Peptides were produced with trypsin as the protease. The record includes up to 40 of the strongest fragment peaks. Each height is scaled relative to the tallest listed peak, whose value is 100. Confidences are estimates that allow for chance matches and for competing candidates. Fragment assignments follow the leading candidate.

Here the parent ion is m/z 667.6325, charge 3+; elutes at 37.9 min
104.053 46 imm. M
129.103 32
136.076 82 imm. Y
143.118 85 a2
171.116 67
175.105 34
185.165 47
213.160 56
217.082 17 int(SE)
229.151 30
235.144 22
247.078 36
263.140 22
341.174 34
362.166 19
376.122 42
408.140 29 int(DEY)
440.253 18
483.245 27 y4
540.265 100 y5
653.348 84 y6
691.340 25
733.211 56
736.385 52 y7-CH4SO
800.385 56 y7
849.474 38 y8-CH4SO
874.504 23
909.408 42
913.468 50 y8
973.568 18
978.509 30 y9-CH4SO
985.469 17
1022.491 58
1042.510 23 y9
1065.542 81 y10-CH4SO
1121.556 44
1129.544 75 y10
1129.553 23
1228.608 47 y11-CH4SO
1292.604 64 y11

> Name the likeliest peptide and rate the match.
VAMDEYYSELM(ox)LGGHNR 99%